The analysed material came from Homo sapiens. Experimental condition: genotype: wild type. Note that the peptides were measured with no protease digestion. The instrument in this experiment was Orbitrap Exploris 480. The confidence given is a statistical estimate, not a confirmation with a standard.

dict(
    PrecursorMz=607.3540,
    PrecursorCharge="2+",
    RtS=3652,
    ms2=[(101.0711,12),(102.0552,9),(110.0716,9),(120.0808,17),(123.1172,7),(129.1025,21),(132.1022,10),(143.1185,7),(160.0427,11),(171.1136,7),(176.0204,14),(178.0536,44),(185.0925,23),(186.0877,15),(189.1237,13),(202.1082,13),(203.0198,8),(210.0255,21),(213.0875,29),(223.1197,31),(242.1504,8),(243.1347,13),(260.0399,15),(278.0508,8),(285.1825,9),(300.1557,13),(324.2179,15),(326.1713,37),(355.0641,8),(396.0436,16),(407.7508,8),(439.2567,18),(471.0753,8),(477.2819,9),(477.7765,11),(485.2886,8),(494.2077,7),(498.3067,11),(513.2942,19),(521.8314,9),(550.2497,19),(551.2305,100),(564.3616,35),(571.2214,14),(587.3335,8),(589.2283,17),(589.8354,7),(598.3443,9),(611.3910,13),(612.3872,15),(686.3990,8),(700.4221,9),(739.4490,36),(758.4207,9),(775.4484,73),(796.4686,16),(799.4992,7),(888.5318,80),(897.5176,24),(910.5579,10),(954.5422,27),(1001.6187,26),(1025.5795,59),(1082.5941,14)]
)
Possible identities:
- DPILYRPVAVA - 99%
Modified residues: none
Molecular formula: C57H92N14O15
Theoretical neutral mass: 1212.6867 Da
Error: +5.6 ppm
Matched intensity: 38%
Bond coverage: 7 of 10
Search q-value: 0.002
Organism: Homo sapiens
Observed mass: 1212.693 Da
Annotation: 171.1136: y2-H2O; 185.0925: a2; 189.1237: y2; 213.0875: b2; 242.1504: y3-H2O; 326.1713: b3; 439.2567: b4; 477.7765: b8++; 513.2942: b9++; 598.3443: precursor-H2O++; 612.3872: y6; 758.4207: b6; 775.4484: y7; 888.5318: y8; 954.5422: b8; 1001.6187: y9; 1025.5795: b9